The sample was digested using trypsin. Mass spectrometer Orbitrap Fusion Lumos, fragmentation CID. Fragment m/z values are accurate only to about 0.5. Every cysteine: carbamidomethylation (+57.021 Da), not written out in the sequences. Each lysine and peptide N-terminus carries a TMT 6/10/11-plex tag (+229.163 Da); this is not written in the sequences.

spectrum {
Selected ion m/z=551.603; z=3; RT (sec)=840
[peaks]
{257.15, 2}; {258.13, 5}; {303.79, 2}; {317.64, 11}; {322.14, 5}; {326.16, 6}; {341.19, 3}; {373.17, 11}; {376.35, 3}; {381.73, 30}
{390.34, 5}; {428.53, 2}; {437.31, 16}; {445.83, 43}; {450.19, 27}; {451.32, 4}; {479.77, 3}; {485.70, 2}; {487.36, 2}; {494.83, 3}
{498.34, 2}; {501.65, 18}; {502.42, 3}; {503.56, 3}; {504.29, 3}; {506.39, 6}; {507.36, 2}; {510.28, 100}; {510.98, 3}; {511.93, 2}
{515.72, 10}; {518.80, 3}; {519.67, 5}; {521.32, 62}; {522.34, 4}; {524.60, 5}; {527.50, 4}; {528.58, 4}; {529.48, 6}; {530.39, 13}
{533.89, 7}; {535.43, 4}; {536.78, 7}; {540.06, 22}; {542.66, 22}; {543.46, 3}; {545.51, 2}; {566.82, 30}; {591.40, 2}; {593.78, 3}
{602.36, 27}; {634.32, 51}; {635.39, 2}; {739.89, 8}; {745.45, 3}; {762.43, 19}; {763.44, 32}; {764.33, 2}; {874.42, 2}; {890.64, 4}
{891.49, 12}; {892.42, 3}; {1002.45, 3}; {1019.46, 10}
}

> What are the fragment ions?
317.64: y5 2+ or b3 2+; 322.14: y2; 373.17: y6-H2O 2+; 381.73: b4 2+ or y6 2+; 445.83: b5 2+; 450.19: y3; 451.32: y3 isotope; 504.29: y4-NH3; 506.39: b2; 507.36: b2 isotope; 510.28: y8 2+ or b6 2+; 521.32: y4; 522.34: y4 isotope; 566.82: b7 2+; 602.36: b8 2+; 634.32: y5 or b3; 739.89: b10 2+; 762.43: b4; 763.44: y6; 764.33: y6 isotope; 891.49: y7; 892.42: y7 isotope; 1019.46: b6 or y8

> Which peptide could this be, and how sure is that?
1. EM[+15.9949]QQQELAQM[+15.9949]R | 99%

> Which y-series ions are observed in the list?
y2, y3, y4, y6 and y7.

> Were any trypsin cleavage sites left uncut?
None.